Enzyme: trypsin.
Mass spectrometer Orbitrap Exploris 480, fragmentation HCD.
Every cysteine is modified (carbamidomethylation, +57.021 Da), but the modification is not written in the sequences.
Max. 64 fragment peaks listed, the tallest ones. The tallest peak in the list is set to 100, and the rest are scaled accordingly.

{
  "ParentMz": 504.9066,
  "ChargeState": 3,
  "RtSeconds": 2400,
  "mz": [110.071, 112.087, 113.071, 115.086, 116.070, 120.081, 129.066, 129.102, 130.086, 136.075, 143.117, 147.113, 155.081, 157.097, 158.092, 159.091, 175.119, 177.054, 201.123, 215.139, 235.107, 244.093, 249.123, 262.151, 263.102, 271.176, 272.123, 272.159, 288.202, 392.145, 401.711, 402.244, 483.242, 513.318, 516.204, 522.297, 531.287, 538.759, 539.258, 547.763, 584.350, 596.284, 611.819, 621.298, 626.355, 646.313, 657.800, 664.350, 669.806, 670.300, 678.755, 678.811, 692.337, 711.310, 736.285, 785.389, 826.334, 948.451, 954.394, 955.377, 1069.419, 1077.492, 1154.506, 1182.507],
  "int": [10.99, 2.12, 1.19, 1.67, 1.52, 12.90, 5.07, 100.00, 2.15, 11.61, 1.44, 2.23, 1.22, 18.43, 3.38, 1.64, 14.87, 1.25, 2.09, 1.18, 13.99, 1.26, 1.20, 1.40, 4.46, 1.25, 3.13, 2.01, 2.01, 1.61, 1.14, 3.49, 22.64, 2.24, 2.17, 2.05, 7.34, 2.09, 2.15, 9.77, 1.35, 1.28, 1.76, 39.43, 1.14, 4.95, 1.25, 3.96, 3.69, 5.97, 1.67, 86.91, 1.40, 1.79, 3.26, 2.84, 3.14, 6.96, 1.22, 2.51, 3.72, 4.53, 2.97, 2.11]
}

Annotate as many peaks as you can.
y1 +R (175.119) | y2 +L (288.202) | y3 +N (402.244) | y4 +E (531.287) | y5 +D (646.313) | y6^2+ +R (401.711) | y7^2+ +Y (483.242) | y8^2+ +E (547.763) | y9^2+ +F (621.298) | y10^2+ +D (678.811) | b2 +GV (157.097) | b3 +D (272.123) | b11^2+ (669.806) | y1-NH3 (158.092) | y2-NH3 (271.176) | y6-NH3 (785.389) | y7-NH3 (948.451) | y8-NH3 (1077.492) | y8-H2O^2+ (538.759) | y10-NH3^2+ (670.300) | a2 (129.102) | int DF-CO (235.107) | int EN (244.093) | int DF (263.102) | int DFE (392.145) | int FEYR (596.284) | Imm-R-NH3 (112.087) | Imm-F (120.081) | Imm-Y (136.075) | y8-H2O^2+ iso1 (539.258)

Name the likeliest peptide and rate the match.
#1 GVDFEYRDENLR, 99%

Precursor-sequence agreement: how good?
Calculation gives m/z 504.9074, hence an error of -1.7 ppm.

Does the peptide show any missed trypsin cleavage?
1 left uncut: after R7.